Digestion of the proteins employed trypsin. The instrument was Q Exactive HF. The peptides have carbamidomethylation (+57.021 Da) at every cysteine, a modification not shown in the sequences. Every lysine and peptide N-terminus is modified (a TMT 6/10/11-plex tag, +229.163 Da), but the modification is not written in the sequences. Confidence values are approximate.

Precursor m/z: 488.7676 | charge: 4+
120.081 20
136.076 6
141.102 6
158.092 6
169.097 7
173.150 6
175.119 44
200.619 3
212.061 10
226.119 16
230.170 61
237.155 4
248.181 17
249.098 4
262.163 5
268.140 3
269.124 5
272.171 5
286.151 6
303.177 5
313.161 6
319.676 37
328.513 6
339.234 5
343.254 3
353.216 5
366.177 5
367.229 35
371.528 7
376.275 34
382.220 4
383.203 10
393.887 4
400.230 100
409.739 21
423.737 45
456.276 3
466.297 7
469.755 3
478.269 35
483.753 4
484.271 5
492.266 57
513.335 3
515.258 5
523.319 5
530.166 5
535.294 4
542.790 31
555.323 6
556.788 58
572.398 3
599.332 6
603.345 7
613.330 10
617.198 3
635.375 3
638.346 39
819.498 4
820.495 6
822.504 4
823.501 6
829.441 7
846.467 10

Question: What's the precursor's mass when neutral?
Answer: In daltons, 1951.041, from (m/z − 1.00728) × 4.

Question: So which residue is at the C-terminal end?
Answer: Arginine (R).

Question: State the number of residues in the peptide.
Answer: The peptide has 14 residues.

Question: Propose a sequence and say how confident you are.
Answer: SRFPEHELIVDPQR
P(correct): 99%
Competing matches: none in contention

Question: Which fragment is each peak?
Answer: 120.081 imm F | 158.092 y1-NH3+ | 175.119 y1+ | 200.619 y3++ | 226.119 PQ internal | 230.170 cleaved tag | 237.155 b2++ | 286.151 y2-NH3+ | 303.177 y2+ | 328.513 b6+++ | 371.528 b7+++ | 382.220 y3-H2O+ | 383.203 y3-NH3+ | 400.230 y3+ | 423.737 b5++ | 456.276 b2-NH3+ | 483.753 b6-NH3++ | 484.271 prec-H2O++++ | 492.266 b6++ | 515.258 y4+ | 556.788 b7++ | 603.345 b3-NH3+ | 613.330 b8++ | 829.441 b5-NH3+ | 846.467 b5+

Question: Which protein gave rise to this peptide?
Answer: Hypoxia up-regulated protein 1 (Hyou1, Q9JKR6), residues 118 to 131.

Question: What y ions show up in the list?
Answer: y1, y2, y3 and y4.

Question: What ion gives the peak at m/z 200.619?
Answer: m/z 200.619 = y3++; the last 3 residues (PQR), charge 2+.

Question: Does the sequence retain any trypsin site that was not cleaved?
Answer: 1 missed, following R2.